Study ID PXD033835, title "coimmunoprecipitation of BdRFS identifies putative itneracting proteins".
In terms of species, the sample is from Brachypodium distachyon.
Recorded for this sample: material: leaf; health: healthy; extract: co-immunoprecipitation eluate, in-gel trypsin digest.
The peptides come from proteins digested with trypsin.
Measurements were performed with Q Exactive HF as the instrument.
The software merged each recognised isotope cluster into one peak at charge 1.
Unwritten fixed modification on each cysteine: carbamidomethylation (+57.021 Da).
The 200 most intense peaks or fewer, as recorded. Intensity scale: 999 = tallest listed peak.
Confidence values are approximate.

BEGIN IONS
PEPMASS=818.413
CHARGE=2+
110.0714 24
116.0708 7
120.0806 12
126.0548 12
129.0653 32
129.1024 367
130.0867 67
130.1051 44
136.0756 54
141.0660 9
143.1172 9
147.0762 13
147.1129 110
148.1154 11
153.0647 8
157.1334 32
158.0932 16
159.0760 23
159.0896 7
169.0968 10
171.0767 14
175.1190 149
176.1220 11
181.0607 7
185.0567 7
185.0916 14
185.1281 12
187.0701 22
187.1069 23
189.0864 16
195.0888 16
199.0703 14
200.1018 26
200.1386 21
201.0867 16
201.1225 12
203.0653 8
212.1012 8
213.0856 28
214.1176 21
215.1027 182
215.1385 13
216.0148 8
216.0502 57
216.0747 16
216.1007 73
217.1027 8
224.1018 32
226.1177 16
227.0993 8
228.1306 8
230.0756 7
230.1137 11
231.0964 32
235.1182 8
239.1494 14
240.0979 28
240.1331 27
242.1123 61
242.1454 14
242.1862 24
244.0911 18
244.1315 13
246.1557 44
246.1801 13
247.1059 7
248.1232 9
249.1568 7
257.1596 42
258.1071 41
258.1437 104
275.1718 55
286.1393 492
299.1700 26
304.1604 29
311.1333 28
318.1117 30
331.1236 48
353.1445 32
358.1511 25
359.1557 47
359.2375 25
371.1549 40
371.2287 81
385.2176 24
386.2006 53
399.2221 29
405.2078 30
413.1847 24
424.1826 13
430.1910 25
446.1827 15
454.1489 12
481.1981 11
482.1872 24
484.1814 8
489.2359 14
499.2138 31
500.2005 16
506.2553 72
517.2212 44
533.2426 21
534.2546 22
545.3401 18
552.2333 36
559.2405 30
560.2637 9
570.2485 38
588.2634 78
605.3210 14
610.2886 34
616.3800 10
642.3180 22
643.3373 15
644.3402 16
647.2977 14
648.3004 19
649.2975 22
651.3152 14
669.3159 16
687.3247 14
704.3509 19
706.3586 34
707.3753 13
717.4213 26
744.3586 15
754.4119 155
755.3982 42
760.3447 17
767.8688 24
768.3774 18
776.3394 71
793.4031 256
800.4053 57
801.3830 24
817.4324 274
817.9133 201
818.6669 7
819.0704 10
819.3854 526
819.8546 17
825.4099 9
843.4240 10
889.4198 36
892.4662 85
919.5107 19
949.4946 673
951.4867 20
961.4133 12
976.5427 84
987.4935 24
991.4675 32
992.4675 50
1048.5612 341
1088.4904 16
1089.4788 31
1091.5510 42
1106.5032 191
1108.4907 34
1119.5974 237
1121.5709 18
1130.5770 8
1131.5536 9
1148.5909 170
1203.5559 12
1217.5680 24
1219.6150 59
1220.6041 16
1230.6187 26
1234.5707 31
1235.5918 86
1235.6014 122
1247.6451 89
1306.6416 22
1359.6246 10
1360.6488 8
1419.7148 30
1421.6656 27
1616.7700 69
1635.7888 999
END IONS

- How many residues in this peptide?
  Peptide length = 16 residues.

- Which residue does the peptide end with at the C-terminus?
  R, that is, arginine.

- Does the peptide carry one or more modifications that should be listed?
  None to report.

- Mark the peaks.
  y1	175.1190
y2	304.1604
y3	405.2078
y4	506.2553
y5	605.3210
y7	793.4031
y8	892.4662
y9	949.4946
y10	1048.5612
y11	1119.5974
y12	1247.6451
b2	159.0760
b5	517.2212
b6	588.2634
b7	687.3247
b9	843.4240
y1-NH3	158.0932
y12-NH3	1230.6187
b2-H2O	141.0660
b3-H2O	242.1123
b4-H2O	371.1549
b5-H2O	499.2138
b5-NH3	500.2005
b6-H2O	570.2485
b7-H2O	669.3159
b9-H2O	825.4099
a6	560.2637
QAV internal	299.1700
TEQ internal	359.1557
TEQA internal	430.1910
y1 13C	176.1220

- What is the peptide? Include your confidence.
  ASTEQAVGVSTVTTER
P(correct): 99%

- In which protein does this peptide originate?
  Lipoxygenase (LOC100832776, I1HYA9), residues 52 to 67.